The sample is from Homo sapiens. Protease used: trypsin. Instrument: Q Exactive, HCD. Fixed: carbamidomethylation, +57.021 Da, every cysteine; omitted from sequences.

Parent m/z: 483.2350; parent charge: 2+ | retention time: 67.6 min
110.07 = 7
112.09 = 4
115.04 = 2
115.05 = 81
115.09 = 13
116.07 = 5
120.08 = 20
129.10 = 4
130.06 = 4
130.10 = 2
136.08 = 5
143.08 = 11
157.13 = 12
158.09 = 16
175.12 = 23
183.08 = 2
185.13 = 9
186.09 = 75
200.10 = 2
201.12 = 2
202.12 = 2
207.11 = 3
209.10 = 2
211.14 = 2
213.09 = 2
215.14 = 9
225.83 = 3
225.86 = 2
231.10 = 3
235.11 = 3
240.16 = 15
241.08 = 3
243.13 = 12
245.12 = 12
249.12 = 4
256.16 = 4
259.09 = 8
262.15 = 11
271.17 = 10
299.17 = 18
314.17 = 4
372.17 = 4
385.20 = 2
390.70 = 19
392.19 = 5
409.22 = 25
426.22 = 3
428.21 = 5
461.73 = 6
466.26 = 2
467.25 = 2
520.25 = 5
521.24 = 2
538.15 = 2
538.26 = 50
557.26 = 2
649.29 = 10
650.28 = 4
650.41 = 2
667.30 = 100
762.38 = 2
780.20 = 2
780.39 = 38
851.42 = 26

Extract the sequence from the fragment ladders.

Precursor m/z 483.2350 at 2+ works out to 964.455 Da neutral mass.

y series (read from the C-terminus; start 19.018, water plus a proton):
y1 175.12: +156.10 = R
y2 262.15: +87.03 = S
y3 409.22: +147.07 = F
y4 538.26: +129.04 = E
y5 667.30: +129.04 = E
y6 780.39: +113.09 = L/I
y7 851.42: +71.03 = A
How far from the last y ion to MH+? 114.04 = possibly N, or G + G

b-ion ladder, read starting at the N-terminus, from a single proton (1.007):
b(n) 115.05: +114.04 = possibly N, or G + G
b(n) 186.09: +71.04 = A
b(n) 299.17: +113.08 = L/I
b(n) 428.21: +129.04 = E
b(n) 557.26: +129.05 = E
Between the last b ion and the whole peptide (MH+ - H2O): 390.19 = a stretch of undetermined residues

Partial sequence: [114.04]ALEEFSR. Mass does not tell L from I, so L stands for either.

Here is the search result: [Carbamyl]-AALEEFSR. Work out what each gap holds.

The gap of 114.04 is [Carbamyl]-A, calculated 114.043.
Peptide mass: 964.461 Da (calculated).

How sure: 0.90
Peaks accounted for: 112.09 is imm(R-NH3) | 115.05 is b1 | 120.08 is imm(F) | 157.13 is internal AL-CO | 158.09 is a2 | 175.12 is y1 | 185.13 is internal AL | 186.09 is b2 | 207.11 is internal FS-CO | 215.14 is internal LE-CO | 231.10 is internal EE-CO | 235.11 is internal FS | 241.08 is internal EE-H2O | 243.13 is internal LE | 245.12 is y2-NH3 | 259.09 is internal EE | 262.15 is y2 | 271.17 is a3 | 299.17 is b3 | 314.17 is internal ALE | 372.17 is internal LEE | 390.70 is y6++ | 392.19 is y3-NH3 | 409.22 is y3 | 426.22 is y7++ | 428.21 is b4 | 520.25 is y4-H2O | 538.26 is y4 | 557.26 is b5 | 649.29 is y5-H2O | 650.28 is y5-NH3 | 667.30 is y5 | 762.38 is y6-H2O | 780.39 is y6 | 851.42 is y7